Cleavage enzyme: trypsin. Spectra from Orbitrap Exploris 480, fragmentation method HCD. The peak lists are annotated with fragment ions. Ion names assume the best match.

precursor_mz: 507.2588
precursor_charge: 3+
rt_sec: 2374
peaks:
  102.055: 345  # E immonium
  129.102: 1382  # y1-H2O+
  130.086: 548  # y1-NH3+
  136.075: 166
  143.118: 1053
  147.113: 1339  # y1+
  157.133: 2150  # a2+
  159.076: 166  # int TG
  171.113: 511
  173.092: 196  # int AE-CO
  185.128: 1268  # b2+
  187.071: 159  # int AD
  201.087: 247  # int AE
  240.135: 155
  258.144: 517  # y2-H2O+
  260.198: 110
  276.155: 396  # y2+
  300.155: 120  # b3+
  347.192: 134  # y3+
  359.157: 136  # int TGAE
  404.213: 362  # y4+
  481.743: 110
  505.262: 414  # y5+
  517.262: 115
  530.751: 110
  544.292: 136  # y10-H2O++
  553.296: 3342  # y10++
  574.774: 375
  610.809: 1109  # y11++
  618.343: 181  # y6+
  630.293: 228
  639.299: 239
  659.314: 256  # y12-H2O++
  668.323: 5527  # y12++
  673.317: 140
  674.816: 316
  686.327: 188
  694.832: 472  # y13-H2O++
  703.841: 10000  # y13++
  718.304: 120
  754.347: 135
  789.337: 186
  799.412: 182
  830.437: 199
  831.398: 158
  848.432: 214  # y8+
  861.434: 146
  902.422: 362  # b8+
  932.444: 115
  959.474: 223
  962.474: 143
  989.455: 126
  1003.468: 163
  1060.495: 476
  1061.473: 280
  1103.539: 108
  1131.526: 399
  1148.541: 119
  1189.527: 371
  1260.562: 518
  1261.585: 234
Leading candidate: IADDTRTEITGAEK (confidence 0.99)
Modifications: none
Molecular formula: C62H106N18O26
Precursor mass error: +1.3 ppm
Bond coverage: 11 of 13
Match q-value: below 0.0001
Protein match: DNA topoisomerase 1 (topA, A0AB37MI84)
Location: 504-517
Species: Bacteroides intestinalis
Order taken from the database: T5-R6, T7-E8